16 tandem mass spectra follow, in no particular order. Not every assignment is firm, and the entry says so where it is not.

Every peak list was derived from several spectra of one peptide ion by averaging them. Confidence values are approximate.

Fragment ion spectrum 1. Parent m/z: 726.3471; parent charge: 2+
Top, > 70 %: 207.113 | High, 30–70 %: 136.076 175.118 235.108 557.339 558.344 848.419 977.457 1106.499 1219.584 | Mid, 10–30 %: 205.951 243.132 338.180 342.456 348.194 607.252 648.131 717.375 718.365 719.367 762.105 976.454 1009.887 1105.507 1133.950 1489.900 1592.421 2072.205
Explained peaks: 175.118 y(1), 717.375 y(6), 848.419 y(7), 977.457 y(8), 1106.499 y(9), 1219.584 y(10)
First choice: MTLEEMEEVGKR - 0.99

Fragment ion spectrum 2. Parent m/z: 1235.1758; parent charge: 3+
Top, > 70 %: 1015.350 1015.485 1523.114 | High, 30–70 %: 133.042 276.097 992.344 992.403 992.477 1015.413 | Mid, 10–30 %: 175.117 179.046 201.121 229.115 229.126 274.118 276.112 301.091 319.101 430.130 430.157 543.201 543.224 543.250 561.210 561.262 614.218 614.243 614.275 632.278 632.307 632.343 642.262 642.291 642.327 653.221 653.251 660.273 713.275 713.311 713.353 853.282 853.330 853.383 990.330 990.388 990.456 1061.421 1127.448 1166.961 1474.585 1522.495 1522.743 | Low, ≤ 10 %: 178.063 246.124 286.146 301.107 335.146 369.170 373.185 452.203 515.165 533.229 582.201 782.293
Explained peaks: 133.042 C(cam) immonium, 175.117 y(1), 201.121 a(2), 229.115 b(2), 335.146 y(2), 369.170 b(4)-H2O, 642.291 b(6)-H2O, 653.251 y(5), 782.293 y(6), 853.330 y(7), 990.388 y(8), 992.403 y(16)^2, 1127.448 y(9)
First choice: VEGTC(cam)LPPC(cam)C(cam)VVSC(cam)TPPTC(cam)C(cam)QLHHAEASC(cam)C(cam)R - 0.90

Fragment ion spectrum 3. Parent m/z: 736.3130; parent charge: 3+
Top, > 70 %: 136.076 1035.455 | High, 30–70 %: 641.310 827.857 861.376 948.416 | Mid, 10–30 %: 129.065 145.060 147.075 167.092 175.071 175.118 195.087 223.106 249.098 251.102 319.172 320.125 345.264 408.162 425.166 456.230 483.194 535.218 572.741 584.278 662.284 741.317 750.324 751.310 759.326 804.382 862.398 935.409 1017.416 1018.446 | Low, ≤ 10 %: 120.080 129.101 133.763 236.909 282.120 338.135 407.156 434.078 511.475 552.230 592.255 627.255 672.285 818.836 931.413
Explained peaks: 136.076 Y immonium, 145.060 internal-GS, 147.075 a(2), 167.092 internal-HG-CO, 175.071 b(2), 175.118 y(1), 195.087 internal-HG, 223.106 internal-SY-CO, 251.102 internal-SY, 282.120 internal-HGS, 319.172 y(3), 320.125 b(3)-H2O, 338.135 b(3), 407.156 b(4)-H2O, 425.166 b(4), 456.230 y(4), 535.218 b(5)-H2O, 584.278 y(5), 641.310 y(6), 750.324 y(16)-H2O^2, 759.326 y(16)^2, 804.382 y(7), 818.836 y(17)-H2O^2, 827.857 y(17)^2, 931.413 y(9)-NH3, 935.409 y(19)^2, 948.416 y(9), 1017.416 b(11)-H2O, 1018.446 y(10)-NH3, 1035.455 y(10)
First choice: SSYSQHGSGSGHSSGYGQHGSR - 0.99

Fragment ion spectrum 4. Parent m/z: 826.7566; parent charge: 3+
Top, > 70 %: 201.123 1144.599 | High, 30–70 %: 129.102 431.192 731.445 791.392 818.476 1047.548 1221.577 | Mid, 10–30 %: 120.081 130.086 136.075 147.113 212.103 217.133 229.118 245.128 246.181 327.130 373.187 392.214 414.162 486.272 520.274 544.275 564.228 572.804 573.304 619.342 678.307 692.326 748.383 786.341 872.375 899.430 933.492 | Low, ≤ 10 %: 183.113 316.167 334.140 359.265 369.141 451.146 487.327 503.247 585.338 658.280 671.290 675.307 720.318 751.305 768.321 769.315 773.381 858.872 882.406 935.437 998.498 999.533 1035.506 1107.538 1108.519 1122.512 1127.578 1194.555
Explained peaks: 120.081 F immonium, 129.102 y(1)-H2O, 130.086 y(1)-NH3, 136.075 Y immonium, 147.113 y(1), 201.123 internal-DL-CO, 212.103 internal-PN, 217.133 internal-PF-CO, 229.118 internal-DL, 245.128 internal-PF, 246.181 y(2), 316.167 internal-PFA, 327.130 internal-PND, 334.140 internal-FAD, 359.265 y(3), 373.187 internal-PFQ, 414.162 internal-PNDS, 431.192 internal-PFAD, 451.146 internal-DYGD, 486.272 internal-PFQI, 487.327 y(4), 544.275 internal-PFADI, 572.804 y(10)^2, 573.304 y(10)^2 isotope, 585.338 internal-PFQIV, 658.280 internal-PNDSPF, 678.307 b(6), 731.445 y(6), 773.381 b(14)^2, 791.392 b(7), 818.476 y(7), 1035.506 b(9), 1047.548 y(9), 1127.578 y(10)-NH3, 1144.599 y(10), 1221.577 b(11)
First choice: VKDYGDLPFADIPNDSPFQIVK - 0.99

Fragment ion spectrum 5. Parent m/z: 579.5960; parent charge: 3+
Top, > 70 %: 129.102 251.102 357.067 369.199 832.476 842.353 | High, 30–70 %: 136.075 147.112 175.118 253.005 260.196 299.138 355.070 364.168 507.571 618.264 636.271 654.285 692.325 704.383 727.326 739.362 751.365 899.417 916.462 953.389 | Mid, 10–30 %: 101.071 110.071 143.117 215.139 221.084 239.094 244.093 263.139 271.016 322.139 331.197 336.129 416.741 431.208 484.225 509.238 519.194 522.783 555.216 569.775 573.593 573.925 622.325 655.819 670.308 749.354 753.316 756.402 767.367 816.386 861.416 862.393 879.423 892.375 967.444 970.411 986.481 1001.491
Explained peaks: 101.071 Q immonium, 110.071 H immonium, 336.129 b(3)-H2O, 364.168 y(6)^2, 369.199 y(3), 484.225 y(4), 507.571 y(14)^3, 555.216 b(6), 573.593 parent-H2O^3, 573.925 parent-NH3^3, 636.271 b(7)-H2O, 654.285 b(7), 670.308 y(5), 692.325 y(13)^2, 727.326 y(6), 739.362 a(8), 749.354 b(8)-H2O, 753.316 b(14)^2, 767.367 b(8), 842.353 y(7), 953.389 y(8)-NH3, 970.411 y(8)
First choice: ESHGGSVLQDGWDHRG - 0.99

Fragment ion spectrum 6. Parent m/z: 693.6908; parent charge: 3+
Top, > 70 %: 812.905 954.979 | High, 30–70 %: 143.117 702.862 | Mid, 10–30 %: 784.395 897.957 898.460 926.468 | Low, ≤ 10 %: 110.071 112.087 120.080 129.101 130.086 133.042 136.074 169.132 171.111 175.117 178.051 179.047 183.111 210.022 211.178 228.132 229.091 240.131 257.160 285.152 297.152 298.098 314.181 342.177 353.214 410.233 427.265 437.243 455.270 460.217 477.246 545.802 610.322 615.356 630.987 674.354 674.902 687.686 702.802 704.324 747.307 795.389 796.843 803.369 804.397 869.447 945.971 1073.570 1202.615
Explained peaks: 112.087 R-NH3 immonium, 136.074 Y immonium, 143.117 a(2), 171.111 b(2), 175.117 y(1), 228.132 b(3), 257.160 a(4), 285.152 b(4), 314.181 a(5), 342.177 b(5), 545.802 y(11)^2, 610.322 y(12)^2, 615.356 y(5)-NH3, 674.354 y(13)^2, 687.686 parent-H2O^3, 702.862 y(14)^2, 784.395 y(15)^2, 804.397 y(16)-NH3^2, 812.905 y(16)^2, 869.447 y(17)^2, 897.957 y(18)^2, 898.460 y(18)^2 isotope, 926.468 y(19)^2, 945.971 y(20)-H2O^2, 954.979 y(20)^2, 1073.570 y(11)-NH3, 1202.615 y(12)-NH3
First choice: GIGGGIGYGQEGSSGAVSTRIR - 0.99

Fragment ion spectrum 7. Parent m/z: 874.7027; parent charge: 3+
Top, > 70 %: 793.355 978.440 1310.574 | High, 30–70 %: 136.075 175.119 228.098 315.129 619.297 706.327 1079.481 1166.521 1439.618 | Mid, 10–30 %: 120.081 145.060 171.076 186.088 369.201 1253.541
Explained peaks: 120.081 F immonium, 136.075 Y immonium, 145.060 b(2), 175.119 y(1), 186.088 internal-GQ, 228.098 b(3)-H2O, 315.129 b(4)-H2O, 369.201 y(3), 619.297 y(5), 706.327 y(6), 978.440 y(9), 1079.481 y(10), 1166.521 y(11), 1253.541 y(12), 1310.574 y(13), 1439.618 y(14)
First choice: GSTSGQSSTFDQEGSSTGQSSSYGHR - 0.90

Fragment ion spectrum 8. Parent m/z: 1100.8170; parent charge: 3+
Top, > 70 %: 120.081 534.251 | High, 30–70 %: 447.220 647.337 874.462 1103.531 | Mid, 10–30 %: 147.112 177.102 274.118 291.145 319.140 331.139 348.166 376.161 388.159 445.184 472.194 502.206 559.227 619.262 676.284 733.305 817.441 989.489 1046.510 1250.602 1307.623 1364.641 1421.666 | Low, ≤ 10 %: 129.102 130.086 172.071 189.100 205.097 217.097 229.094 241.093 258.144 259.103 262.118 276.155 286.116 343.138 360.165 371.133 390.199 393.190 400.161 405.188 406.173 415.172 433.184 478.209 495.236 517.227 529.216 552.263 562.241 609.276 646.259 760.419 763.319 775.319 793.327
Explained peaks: 120.081 F immonium, 129.102 y(1)-H2O, 130.086 y(1)-NH3, 147.112 y(1), 172.071 b(3), 177.102 internal-FG-CO, 205.097 internal-FG, 229.094 internal-GGGG, 241.093 b(4)-H2O, 258.144 y(2)-H2O, 259.103 b(4), 262.118 internal-FGG, 276.155 y(2), 319.140 internal-FGGG, 388.159 b(5)-H2O, 390.199 y(3), 406.173 b(5), 445.184 b(6)-H2O, 447.220 y(4), 502.206 b(7)-H2O, 517.227 y(5)-NH3, 534.251 y(5), 559.227 b(8)-H2O, 646.259 b(9)-H2O, 647.337 y(6), 760.419 y(7), 793.327 b(10)-H2O, 817.441 y(8), 874.462 y(9), 989.489 y(10), 1046.510 y(11), 1103.531 y(12), 1250.602 y(13), 1307.623 y(14), 1364.641 y(15), 1421.666 y(16)
First choice: GGGSFGGGSFGGGGFGGGGFGGGFGGGFGGDGGLLSGNEK - 0.90

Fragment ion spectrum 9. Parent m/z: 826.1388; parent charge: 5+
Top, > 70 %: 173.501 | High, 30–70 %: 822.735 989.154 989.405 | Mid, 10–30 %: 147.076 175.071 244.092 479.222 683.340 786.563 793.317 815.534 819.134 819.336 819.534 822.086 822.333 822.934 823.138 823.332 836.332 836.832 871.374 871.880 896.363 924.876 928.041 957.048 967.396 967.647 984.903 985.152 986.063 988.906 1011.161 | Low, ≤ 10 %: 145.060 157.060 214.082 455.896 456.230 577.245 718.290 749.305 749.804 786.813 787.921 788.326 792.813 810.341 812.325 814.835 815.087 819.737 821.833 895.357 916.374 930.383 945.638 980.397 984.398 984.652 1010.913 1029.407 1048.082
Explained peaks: 147.076 a(2), 157.060 b(2)-H2O, 175.071 b(2), 244.092 b(3)-H2O, 479.222 internal-FGHH, 577.245 b(13)-H2O^2, 749.305 y(15)^2, 749.804 y(15)^2 isotope, 792.813 y(16)^2, 793.317 y(16)^2 isotope, 819.336 b(26)^3, 822.735 parent-NH3^5, 822.934 parent-NH3^5 isotope, 823.138 parent-NH3^5 2nd isotope, 823.332 parent-NH3^5 3rd isotope, 836.332 y(17)^2, 836.832 y(17)^2 isotope, 895.357 y(10), 928.041 y(28)^3, 957.048 y(29)^3, 986.063 y(30)^3, 1048.082 y(32)^3
First choice: SSSSGQHGSGLGESSGFGHHESSSGQSSSYSQHGSGSGHSSGY - 0.60 or none of these - 0.40

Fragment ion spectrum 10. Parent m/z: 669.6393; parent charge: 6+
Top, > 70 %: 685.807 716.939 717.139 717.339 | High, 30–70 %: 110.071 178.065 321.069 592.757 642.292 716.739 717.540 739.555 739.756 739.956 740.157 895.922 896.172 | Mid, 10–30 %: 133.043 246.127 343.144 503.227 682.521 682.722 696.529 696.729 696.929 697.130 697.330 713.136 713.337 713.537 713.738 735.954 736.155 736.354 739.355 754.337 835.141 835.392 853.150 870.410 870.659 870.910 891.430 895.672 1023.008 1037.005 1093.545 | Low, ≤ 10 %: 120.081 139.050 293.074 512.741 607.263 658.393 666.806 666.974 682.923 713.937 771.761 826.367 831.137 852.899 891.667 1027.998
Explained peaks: 110.071 H immonium, 120.081 F immonium, 133.043 a(1), 293.074 a(2), 321.069 b(2), 503.227 y(14)^3, 512.741 y(10)^2, 592.757 y(11)^2, 607.263 y(6), 642.292 y(12)^2, 666.806 parent-NH3^6, 666.974 parent-NH3^6 isotope, 685.807 y(13)^2, 754.337 y(14)^2, 826.367 y(16)^2
First choice: C(cam)C(cam)ITAAPYRGISC(cam)YRGLTGGFGSHSVC(cam)GGFRAGSC(cam)GR - 0.60 or none of these - 0.40

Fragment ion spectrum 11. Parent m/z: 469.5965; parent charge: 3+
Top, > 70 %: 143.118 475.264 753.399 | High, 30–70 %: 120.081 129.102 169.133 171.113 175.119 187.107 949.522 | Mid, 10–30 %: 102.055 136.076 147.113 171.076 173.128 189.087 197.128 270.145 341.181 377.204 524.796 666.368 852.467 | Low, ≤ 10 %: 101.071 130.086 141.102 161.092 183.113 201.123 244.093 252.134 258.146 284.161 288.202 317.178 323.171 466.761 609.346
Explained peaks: 143.118 a(2), 161.092 internal-ST-CO, 169.133 internal-VP-CO, 171.076 internal-ST-H2O, 171.113 b(2), 173.128 internal-TV-CO, 175.119 y(1), 183.113 internal-TV-H2O, 187.107 internal-VS, 189.087 internal-ST, 197.128 internal-VP, 201.123 internal-TV, 258.146 b(3), 284.161 internal-PVS, 288.202 y(2), 341.181 b(4)-H2O, 377.204 y(7)^2, 475.264 y(9)^2, 524.796 y(10)^2, 609.346 y(5), 666.368 y(6), 753.399 y(7), 852.467 y(8), 949.522 y(9)
First choice: AVSTVPVSGPSHLR - 0.99

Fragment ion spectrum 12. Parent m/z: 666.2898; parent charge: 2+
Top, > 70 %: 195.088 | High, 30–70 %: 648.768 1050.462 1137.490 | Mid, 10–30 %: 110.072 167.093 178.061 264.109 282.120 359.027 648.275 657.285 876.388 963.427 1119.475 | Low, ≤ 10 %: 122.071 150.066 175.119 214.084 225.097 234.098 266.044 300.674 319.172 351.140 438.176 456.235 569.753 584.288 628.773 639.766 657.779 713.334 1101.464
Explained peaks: 110.072 H immonium, 167.093 a(2), 175.119 y(1), 195.088 b(2), 225.097 internal-HS, 264.109 b(3)-H2O, 282.120 b(3), 319.172 y(3), 351.140 b(4)-H2O, 438.176 b(5)-H2O, 456.235 y(4), 584.288 y(5), 628.773 y(11)-H2O^2, 657.285 parent-H2O^2, 657.779 parent-NH3^2, 713.334 y(6), 876.388 y(7), 963.427 y(8), 1050.462 y(9), 1119.475 y(10)-H2O, 1137.490 y(10)
First choice: GHSSSYEQHGSR - 0.99

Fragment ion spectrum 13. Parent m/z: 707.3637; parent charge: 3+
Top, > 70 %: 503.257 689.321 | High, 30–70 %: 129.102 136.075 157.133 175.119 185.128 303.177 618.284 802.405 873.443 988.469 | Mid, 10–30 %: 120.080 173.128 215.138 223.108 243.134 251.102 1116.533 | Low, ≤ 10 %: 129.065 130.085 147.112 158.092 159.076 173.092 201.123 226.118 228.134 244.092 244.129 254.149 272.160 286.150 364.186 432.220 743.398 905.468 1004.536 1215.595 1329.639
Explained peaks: 157.133 internal-AI-CO, 158.092 y(1)-NH3, 173.092 internal-TA, 173.128 internal-SL-CO, 175.119 y(1), 185.128 internal-AI, 201.123 internal-SL, 286.150 y(2)-NH3, 303.177 y(2), 432.220 y(3), 503.257 y(4), 618.284 y(5), 689.321 y(6), 802.405 y(7), 873.443 y(8)
First choice: SVKKQC(cam)SSLQTAIADAEQR - 0.99

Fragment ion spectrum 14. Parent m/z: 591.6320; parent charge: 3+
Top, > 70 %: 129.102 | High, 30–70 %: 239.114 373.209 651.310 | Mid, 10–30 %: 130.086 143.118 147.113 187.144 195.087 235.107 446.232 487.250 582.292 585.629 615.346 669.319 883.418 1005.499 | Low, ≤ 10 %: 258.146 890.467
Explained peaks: 129.102 y(1)-H2O, 130.086 y(1)-NH3, 147.113 y(1), 239.114 b(2), 258.146 y(2)-H2O, 373.209 y(3), 487.250 y(4), 582.292 b(5), 585.629 parent-H2O^3, 615.346 y(5), 651.310 b(6)-H2O, 669.319 b(6), 883.418 b(8), 890.467 y(7), 1005.499 y(8)
First choice: HTTIESVDFQKNPEK - 0.99

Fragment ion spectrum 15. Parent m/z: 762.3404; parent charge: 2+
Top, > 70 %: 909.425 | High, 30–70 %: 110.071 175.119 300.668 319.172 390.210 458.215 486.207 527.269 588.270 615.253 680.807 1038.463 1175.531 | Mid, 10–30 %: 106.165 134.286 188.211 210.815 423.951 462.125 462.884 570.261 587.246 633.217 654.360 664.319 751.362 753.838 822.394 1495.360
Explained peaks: 110.071 H immonium, 175.119 y(1), 319.172 y(3), 390.210 y(4), 458.215 a(4), 486.207 b(4), 527.269 y(5), 588.270 y(11)^2, 615.253 b(5), 664.319 y(6), 680.807 y(13)^2, 751.362 y(7), 753.838 parent-NH3^2, 822.394 y(8), 909.425 y(9), 1038.463 y(10), 1175.531 y(11)
First choice: YGQHESASHHASGR - 0.99

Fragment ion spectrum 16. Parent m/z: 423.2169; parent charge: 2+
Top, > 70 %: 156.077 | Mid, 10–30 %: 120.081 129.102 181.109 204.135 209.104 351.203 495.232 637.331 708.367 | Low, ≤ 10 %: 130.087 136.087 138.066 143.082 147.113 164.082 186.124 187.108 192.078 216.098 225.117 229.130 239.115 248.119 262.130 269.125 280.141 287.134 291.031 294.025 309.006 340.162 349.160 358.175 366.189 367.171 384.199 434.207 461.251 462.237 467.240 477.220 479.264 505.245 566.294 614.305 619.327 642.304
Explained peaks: 120.081 F immonium, 129.102 y(1)-H2O, 130.087 y(1)-NH3, 143.082 internal-AA, 147.113 y(1), 181.109 a(2), 186.124 y(2)-H2O, 187.108 y(2)-NH3, 204.135 y(2), 209.104 b(2), 216.098 internal-SQ, 239.115 b(5)-H2O^2, 248.119 b(5)^2, 262.130 b(3)-H2O, 269.125 internal-ASQ-H2O, 280.141 b(3), 287.134 internal-ASQ, 349.160 b(4)-H2O, 351.203 y(3), 358.175 internal-AASQ, 367.171 b(4), 434.207 internal-ASQF, 461.251 y(4)-H2O, 462.237 y(4)-NH3, 467.240 a(5), 477.220 b(5)-H2O, 479.264 y(4), 495.232 b(5), 566.294 y(5), 614.305 a(6), 619.327 y(6)-H2O, 637.331 y(6), 642.304 b(6), 708.367 y(7)
First choice: HAASQFGK - 0.99

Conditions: The sample originates from Homo sapiens. Peptide fragmentation: HCD.